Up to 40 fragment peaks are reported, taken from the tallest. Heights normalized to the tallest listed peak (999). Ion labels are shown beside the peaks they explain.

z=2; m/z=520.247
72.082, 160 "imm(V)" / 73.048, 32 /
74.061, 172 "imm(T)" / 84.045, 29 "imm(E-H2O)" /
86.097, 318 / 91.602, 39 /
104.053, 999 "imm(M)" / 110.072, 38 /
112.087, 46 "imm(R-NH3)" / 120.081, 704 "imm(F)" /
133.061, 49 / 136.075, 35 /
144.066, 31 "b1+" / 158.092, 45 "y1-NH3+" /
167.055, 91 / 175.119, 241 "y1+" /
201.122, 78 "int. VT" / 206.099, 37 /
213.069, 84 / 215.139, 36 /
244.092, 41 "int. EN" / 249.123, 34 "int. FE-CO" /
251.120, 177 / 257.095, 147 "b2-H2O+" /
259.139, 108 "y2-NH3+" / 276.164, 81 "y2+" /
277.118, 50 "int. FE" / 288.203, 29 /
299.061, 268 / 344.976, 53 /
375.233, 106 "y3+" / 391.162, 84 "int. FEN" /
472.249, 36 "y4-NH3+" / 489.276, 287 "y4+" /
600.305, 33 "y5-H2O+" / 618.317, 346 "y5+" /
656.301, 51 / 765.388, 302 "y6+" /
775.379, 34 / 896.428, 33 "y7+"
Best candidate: [Acetyl]-TMFENVTR
Estimated probability: 99%
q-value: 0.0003; From protein: Gasdermin-A (GSDMA, Q96QA5); Organism: Homo sapiens; Measured neutral mass: 1038.479 Da; Residues the ladder does not order: none

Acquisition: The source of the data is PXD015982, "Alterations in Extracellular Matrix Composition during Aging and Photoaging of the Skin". The biological source of the sample is Homo sapiens. Conditions of this sample: material: skin, inner arm (sun-protected). Cleaved with trypsin. MS/MS acquired on LTQ Orbitrap Velos.